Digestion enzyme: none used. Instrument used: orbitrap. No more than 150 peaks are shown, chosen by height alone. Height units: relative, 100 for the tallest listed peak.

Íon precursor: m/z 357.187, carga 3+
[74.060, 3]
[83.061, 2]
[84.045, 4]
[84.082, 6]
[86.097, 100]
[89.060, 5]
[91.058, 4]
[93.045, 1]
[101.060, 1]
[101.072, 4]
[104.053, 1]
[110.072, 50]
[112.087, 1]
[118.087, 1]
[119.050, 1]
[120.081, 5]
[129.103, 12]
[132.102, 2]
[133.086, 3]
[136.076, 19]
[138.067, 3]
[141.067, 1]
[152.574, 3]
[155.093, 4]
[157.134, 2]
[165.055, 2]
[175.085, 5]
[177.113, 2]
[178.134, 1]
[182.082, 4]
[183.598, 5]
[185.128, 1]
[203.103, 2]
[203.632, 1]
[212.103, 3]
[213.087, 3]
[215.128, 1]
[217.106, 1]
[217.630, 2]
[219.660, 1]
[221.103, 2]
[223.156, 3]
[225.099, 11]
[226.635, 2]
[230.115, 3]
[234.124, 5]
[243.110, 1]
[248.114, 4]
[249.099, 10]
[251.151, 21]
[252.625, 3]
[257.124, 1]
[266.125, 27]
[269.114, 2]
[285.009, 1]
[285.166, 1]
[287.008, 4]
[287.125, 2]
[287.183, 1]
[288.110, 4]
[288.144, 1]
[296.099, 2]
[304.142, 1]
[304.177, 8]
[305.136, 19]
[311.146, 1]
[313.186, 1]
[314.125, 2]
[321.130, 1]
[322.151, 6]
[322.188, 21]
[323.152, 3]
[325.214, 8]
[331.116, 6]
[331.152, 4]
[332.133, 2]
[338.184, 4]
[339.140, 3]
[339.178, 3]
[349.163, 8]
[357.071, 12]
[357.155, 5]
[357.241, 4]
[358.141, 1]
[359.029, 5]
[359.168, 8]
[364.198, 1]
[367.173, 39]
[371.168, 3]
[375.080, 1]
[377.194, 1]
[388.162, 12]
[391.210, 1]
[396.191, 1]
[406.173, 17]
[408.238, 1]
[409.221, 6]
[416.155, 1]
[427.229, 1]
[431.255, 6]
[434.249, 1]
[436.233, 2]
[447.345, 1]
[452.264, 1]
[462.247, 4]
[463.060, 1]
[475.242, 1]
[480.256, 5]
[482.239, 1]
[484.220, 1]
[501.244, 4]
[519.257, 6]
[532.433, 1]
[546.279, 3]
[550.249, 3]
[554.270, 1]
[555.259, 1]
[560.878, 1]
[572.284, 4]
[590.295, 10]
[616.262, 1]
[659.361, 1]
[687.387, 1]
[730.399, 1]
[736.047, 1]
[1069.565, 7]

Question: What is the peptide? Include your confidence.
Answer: HQTLALHSY
Confidence in the match: almost certain, 99%
Lower-ranked matches: none found

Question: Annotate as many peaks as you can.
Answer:
- y1, 182.082
- y2, 269.114
- y3, 406.173
- y4, 519.257
- y5, 590.295
- b2, 266.125
- b3, 367.173
- b4, 480.256
- y3-H2O, 388.162
- y4-H2O, 501.244
- y5-H2O, 572.284
- b2-H2O, 248.114
- b2-NH3, 249.099
- b3-H2O, 349.163
- b3-H2O++, 175.085
- b4-H2O, 462.247
- a3, 339.178
- a4, 452.264
- internal LA-CO, 157.134
- internal LA, 185.128
- internal QT-H2O, 212.103
- internal LH-CO, 223.156
- internal HS, 225.099
- internal QT, 230.115
- internal LH, 251.151
- internal ALH, 322.188
- internal LHS, 338.184
- internal ALHS, 409.221
- T immonium, 74.060
- Q-NH3 immonium, 84.045
- L/I immonium, 86.097
- Q immonium, 101.072
- H immonium, 110.072
- Y immonium, 136.076

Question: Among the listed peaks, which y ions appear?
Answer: y1, y2, y3, y4 and y5.

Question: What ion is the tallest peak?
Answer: At m/z 86.097: L/I immonium, corresponding to the immonium ion of leucine or isoleucine.

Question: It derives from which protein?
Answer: Ectopic P granules protein 5 homolog (EPG5, Q9HCE0), residues 376 to 384.